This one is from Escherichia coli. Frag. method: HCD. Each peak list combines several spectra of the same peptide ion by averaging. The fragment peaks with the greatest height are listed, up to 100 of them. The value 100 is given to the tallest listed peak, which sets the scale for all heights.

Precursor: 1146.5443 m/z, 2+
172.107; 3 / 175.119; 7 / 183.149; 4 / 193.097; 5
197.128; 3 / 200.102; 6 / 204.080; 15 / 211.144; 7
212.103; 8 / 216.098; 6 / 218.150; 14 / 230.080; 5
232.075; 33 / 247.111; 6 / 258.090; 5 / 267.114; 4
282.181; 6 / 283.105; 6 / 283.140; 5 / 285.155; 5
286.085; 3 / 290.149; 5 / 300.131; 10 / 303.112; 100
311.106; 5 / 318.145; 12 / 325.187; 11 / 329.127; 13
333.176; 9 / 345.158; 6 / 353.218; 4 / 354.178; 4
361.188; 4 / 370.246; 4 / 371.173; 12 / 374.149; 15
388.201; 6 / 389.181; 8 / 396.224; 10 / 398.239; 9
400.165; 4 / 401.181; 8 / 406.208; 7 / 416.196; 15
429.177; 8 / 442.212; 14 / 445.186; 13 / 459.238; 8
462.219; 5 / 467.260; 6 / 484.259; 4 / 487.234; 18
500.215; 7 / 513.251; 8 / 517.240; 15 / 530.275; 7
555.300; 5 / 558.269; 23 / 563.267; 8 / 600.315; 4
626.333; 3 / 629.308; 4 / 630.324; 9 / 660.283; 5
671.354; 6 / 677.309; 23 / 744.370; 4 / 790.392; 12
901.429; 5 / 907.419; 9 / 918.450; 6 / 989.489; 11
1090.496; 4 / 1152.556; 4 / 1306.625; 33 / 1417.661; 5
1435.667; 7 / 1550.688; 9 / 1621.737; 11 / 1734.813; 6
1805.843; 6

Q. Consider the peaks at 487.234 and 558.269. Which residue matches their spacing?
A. The match is alanine (A): gap 71.035, residue mass 71.037.

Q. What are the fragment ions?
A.
internal AQ-CO 172.11
internal AQ 200.10
a(2)+ 204.08
internal NT 216.10
y(2)+ 218.15
b(2)+ 232.08
b(3)+ 303.11
internal PGY 318.15
y(3)+ 333.18
a(4)+ 388.20
internal PGYA 389.18
b(4)+ 416.20
a(5)+ 459.24
y(4)+ 462.22
b(5)+ 487.23
internal PGYAQ 517.24
a(6)+ 530.28
b(6)+ 558.27
y(5)+ 563.27
internal PGYAQI 630.32
y(6)-NH3+ 660.28
b(7)+ 671.35
y(6)+ 677.31
y(7)+ 790.39
y(8)-NH3+ 901.43
y(8)+ 918.45
y(9)+ 989.49
y(10)+ 1152.56
y(12)+ 1306.63
y(13)-H2O+ 1417.66
y(13)+ 1435.67
y(14)+ 1550.69
y(15)+ 1621.74
y(16)+ 1734.81
y(17)+ 1805.84

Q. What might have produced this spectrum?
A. C[+57.0215]AALAALADEPGYAQINTEDAK (99%)

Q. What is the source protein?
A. Formate dehydrogenase H (fdhF, P07658), residues 595 to 616.

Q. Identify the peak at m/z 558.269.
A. Identity of m/z 558.269: b(6)+ - the first 6 residues (CAALAA), charge 1+.